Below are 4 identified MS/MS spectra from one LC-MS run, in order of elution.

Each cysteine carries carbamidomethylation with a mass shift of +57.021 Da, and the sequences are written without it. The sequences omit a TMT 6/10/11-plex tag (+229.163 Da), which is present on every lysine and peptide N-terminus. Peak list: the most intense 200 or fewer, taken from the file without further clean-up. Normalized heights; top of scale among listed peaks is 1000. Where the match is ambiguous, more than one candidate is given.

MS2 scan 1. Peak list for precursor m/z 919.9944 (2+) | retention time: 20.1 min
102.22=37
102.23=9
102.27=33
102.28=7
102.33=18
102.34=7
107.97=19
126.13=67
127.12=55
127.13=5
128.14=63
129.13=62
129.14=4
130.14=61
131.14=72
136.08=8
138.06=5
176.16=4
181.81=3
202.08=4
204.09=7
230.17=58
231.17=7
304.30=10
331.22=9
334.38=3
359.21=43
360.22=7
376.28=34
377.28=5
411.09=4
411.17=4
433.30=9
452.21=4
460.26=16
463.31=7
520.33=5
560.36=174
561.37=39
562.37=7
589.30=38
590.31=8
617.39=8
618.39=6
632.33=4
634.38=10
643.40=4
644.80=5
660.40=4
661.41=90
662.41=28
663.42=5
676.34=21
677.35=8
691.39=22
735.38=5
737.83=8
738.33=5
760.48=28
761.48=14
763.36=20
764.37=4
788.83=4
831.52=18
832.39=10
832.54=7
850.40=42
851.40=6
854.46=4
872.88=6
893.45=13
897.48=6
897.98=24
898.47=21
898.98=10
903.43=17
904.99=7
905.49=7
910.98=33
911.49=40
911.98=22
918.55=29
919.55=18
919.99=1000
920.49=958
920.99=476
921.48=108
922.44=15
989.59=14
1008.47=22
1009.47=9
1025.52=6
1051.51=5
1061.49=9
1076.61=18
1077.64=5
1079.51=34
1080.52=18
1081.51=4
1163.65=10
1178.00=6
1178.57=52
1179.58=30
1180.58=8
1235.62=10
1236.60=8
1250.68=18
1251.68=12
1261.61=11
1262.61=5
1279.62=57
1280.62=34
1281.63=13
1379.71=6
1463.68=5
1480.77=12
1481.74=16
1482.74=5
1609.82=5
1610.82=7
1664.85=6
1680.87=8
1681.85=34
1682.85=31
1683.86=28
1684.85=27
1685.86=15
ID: ETESSSASAVTPSK, probability 99%
Chemical formula: C71[13C]8H133N17[15N]2O30
Peak assignments: 126.13 reporter | 127.12 reporter | 127.13 reporter | 128.14 reporter | 129.13 reporter | 129.14 reporter | 130.14 reporter | 131.14 reporter | 230.17 tag ion | 231.17 tag ion isotope | 331.22 a1+ | 359.21 b1+ | 360.22 b1+ isotope | 376.28 y1+ | 377.28 y1+ isotope | 460.26 b2+ | 463.31 y2+ | 560.36 y3+ | 561.37 y3+ isotope | 562.37 y3+ 2nd isotope | 589.30 b3+ | 590.31 b3+ isotope | 643.40 y4-H2O+ | 661.41 y4+ | 662.41 y4+ isotope | 663.42 y4+ 2nd isotope | 676.34 b4+ | 677.35 b4+ isotope | 735.38 a5+ | 760.48 y5+ | 761.48 y5+ isotope | 763.36 b5+ | 831.52 y6+ | 832.39 b6-H2O+ | 850.40 b6+ | 851.40 b6+ isotope | 903.43 b7-H2O+ | 910.98 p-H2O++ | 911.49 p-NH3++ | 919.99 p++ | 920.49 p++ isotope | 920.99 p++ 2nd isotope | 989.59 y8+ | 1008.47 b8+ | 1009.47 b8+ isotope | 1051.51 a9+ | 1061.49 b9-H2O+ | 1076.61 y9+ | 1079.51 b9+ | 1163.65 y10+ | 1178.57 b10+ | 1179.58 b10+ isotope | 1250.68 y11+ | 1251.68 y11+ isotope | 1261.61 b11-H2O+ | 1262.61 b11-H2O+ isotope | 1279.62 b11+ | 1280.62 b11+ isotope | 1281.63 b11+ 2nd isotope | 1379.71 y12+ | 1480.77 y13+

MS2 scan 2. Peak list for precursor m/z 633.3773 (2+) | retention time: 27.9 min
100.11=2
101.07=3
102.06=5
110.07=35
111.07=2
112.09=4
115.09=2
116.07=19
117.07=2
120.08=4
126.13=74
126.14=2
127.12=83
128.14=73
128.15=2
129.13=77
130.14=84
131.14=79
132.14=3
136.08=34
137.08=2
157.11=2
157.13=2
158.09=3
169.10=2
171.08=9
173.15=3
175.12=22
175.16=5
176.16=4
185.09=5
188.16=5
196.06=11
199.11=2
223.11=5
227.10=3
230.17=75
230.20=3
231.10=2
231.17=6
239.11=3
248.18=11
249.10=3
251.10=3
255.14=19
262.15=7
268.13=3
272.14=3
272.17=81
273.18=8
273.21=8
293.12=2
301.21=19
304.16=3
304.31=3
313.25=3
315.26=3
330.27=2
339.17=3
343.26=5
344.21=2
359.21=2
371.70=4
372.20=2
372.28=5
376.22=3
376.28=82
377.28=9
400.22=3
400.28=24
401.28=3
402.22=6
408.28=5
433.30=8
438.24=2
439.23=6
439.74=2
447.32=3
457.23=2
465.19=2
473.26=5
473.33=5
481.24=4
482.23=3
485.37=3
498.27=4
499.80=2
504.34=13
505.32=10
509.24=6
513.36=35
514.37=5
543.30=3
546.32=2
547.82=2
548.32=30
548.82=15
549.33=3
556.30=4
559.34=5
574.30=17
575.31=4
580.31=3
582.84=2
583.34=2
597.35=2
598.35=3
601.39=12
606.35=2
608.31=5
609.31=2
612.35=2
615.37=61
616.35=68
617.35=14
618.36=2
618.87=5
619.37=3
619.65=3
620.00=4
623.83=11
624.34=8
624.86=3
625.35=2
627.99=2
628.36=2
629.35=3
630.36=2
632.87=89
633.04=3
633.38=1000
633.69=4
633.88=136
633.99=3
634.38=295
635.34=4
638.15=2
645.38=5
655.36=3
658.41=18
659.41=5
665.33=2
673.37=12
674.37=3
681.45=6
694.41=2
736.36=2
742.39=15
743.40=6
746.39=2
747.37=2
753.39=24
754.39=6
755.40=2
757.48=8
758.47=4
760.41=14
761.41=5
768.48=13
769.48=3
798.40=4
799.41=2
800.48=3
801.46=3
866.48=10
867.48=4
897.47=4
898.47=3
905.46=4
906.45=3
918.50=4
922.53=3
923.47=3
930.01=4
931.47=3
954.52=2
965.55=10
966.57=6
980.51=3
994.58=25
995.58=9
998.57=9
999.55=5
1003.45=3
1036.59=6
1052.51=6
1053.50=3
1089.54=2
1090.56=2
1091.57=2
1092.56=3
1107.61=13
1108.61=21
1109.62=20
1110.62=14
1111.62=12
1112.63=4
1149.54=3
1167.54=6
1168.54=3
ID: AVLPASPEPR, probability 99%
Chemical formula: C54[13C]4H97N14[15N]O16
Peak assignments: 102.06 Imm-E | 112.09 Imm-R-NH3 | 126.13 reporter | 127.12 reporter | 128.14 reporter | 129.13 reporter | 130.14 reporter | 131.14 reporter | 132.14 reporter isotope | 157.11 y1-H2O+ | 158.09 y1-NH3+ | 175.12 y1+ | 230.17 tag ion | 231.17 tag ion isotope | 255.14 y2-NH3+ | 272.17 y2+ | 273.18 y2+ isotope | 273.21 a1+ | 301.21 b1+ | 372.28 a2+ | 400.28 b2+ | 401.28 b2+ isotope | 481.24 y4-NH3+ | 482.23 internal PASPE | 485.37 a3+ | 498.27 y4+ | 513.36 b3+ | 514.37 b3+ isotope | 624.86 p-NH3++ | 633.38 p++ | 633.88 p++ isotope | 681.45 b5+ | 753.39 y7+ | 754.39 y7+ isotope | 768.48 b6+ | 769.48 b6+ isotope | 866.48 y8+ | 867.48 y8+ isotope | 965.55 y9+ | 994.58 b8+ | 995.58 b8+ isotope

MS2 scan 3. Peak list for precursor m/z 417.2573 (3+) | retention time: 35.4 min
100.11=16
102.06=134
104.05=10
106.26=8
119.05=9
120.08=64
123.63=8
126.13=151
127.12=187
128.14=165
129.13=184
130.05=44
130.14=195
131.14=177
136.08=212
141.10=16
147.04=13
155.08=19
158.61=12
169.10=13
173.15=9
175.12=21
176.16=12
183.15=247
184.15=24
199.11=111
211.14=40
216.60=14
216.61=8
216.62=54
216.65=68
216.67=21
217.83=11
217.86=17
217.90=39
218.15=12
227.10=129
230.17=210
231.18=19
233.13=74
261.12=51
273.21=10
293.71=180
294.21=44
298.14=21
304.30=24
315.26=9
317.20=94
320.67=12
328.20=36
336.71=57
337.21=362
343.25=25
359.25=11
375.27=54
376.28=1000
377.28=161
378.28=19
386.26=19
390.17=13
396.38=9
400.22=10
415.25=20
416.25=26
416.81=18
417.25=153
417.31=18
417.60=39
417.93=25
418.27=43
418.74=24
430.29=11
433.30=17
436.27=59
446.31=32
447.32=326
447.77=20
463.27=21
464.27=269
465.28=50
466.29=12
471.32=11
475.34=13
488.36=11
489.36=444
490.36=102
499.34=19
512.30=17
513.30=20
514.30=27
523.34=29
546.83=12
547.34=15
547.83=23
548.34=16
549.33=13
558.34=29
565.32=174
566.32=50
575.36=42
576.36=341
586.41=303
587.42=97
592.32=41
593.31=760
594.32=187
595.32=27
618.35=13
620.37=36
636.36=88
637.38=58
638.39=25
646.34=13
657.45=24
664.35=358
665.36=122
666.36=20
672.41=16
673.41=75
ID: SFEAPIK, probability 95%
Chemical formula: C53[13C]8H98N10[15N]2O15
Peak assignments: 102.06 Imm-E | 120.08 Imm-F | 126.13 reporter | 127.12 reporter | 128.14 reporter | 129.13 reporter | 130.14 reporter | 131.14 reporter | 141.10 internal AP-CO | 169.10 internal AP | 183.15 internal PI-CO | 184.15 internal PI-CO isotope | 211.14 internal PI | 230.17 tag ion | 231.18 tag ion isotope | 293.71 y3++ | 294.21 y3++ isotope | 298.14 internal EAP | 317.20 b1+ | 359.25 y1-NH3+ | 376.28 y1+ | 377.28 y1+ isotope | 378.28 y1+ 2nd isotope | 436.27 a2+ | 464.27 b2+ | 465.28 b2+ isotope | 489.36 y2+ | 490.36 y2+ isotope | 565.32 a3+ | 566.32 a3+ isotope | 586.41 y3+ | 587.42 y3+ isotope | 593.31 b3+ | 594.32 b3+ isotope | 595.32 b3+ 2nd isotope | 636.36 a4+ | 646.34 b4-H2O+ | 657.45 y4+ | 664.35 b4+ | 665.36 b4+ isotope | 666.36 b4+ 2nd isotope

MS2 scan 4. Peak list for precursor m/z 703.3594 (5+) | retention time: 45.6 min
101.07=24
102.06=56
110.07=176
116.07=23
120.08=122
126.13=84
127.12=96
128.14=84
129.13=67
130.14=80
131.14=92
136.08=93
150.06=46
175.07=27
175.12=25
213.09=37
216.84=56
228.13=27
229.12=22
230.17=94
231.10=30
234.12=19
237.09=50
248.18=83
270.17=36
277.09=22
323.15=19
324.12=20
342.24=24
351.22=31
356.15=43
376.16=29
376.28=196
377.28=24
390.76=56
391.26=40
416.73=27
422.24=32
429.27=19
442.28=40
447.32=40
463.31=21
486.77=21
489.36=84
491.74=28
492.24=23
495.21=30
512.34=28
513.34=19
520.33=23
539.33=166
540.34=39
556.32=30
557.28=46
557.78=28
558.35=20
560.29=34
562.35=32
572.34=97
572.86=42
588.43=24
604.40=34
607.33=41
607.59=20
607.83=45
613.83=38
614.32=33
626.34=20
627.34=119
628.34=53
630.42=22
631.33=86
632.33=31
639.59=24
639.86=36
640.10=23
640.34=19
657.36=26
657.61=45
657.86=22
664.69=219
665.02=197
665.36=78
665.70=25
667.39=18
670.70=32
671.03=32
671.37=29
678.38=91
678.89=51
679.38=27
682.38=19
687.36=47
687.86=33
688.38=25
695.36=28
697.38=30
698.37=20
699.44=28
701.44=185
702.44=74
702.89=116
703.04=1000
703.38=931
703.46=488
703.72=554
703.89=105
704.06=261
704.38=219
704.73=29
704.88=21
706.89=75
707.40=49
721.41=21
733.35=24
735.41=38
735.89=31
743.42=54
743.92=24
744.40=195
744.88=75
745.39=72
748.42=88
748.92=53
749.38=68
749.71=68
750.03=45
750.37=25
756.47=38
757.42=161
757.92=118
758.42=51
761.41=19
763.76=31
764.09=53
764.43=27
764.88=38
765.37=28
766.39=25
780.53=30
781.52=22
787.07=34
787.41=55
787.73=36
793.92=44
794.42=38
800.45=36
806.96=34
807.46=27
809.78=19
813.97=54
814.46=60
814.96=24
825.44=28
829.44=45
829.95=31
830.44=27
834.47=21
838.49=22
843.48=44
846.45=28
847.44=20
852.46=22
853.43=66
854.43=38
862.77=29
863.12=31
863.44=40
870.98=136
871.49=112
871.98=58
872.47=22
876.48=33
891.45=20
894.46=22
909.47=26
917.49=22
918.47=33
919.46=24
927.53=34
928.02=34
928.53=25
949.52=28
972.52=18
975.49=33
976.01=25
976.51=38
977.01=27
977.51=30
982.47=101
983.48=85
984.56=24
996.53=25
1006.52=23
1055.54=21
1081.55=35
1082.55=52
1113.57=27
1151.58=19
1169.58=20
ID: SGDAAIVEM[Oxidation]VPGKPM[Oxidation]CVESFSQYPPLGR, probability 90%
Chemical formula: C148[13C]8H248N36[15N]2O47S3
Peak assignments: 101.07 Imm-Q | 102.06 Imm-E | 120.08 Imm-F | 126.13 reporter | 127.12 reporter | 128.14 reporter | 129.13 reporter | 130.14 reporter | 131.14 reporter | 136.08 Imm-Y | 175.12 y1+ | 230.17 tag ion | 270.17 y5++ | 442.28 y4+ | 539.33 y5+ | 540.34 y5+ isotope | 560.29 b4+ | 631.33 b5+ | 632.33 b5+ isotope | 843.48 b7+ | 917.49 y8+ | 972.52 b8+ | 1151.58 y10+

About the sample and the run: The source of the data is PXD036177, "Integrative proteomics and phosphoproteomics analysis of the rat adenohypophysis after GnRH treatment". The material is from Rattus norvegicus. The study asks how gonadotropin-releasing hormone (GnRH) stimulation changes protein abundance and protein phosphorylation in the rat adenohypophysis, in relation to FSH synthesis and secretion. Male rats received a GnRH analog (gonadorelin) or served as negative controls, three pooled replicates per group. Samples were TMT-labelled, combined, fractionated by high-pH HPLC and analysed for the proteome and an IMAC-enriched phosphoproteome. The sample: material: adenohypophysis; multiplexed conditions: negative control and GnRH (gonadorelin) treated. For digestion, trypsin was used. Mass spectrometer: Q Exactive HF. Fragmentation method: HCD.